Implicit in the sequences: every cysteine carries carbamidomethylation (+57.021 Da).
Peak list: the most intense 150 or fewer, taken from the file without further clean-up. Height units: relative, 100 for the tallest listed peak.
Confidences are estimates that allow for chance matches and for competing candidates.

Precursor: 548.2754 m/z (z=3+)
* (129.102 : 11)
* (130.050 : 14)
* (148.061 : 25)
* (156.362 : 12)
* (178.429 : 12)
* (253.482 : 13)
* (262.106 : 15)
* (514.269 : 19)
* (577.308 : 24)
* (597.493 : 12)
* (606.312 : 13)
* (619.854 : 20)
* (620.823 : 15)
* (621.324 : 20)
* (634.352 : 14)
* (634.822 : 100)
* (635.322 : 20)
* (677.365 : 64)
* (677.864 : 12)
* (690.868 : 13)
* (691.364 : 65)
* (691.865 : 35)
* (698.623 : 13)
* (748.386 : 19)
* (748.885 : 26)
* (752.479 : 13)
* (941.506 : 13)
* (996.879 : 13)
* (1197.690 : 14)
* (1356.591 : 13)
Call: DIRSRSQPSPSGLNE, 90%
Modified residues: none | Formula: C66H111N23O26 | Theoretical neutral mass: 1641.8071 Da | Mass error: -1.6 ppm | Protein: Coiled-coil domain-containing protein AGAP005037 isoform X7 (LOC113504335, A0A7E5WNV4) | Residues: 1402-1416 | Taxon: Trichoplusia ni
Interpreted peaks: 148.06 y1; 262.11 y2; 514.27 b9(2+); 606.31 b11(2+); 634.82 b12(2+); 691.36 b13(2+); 748.39 b14(2+); 130.05 y1-18; 635.32 b12(2+) M+1; 691.87 b13(2+) M+1; 748.89 b14(2+) M+1

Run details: The material is from Trichoplusia ni. The sample: strain: High Five cells; material: purified recombinant human UBR4/KCMF1/CALM1 complex with copurified insect proteins; extract: HisTrap affinity and size-exclusion purification. Protein digestion was performed with Asp-N. Instrument: Orbitrap Exploris 480 (fragmentation by HCD).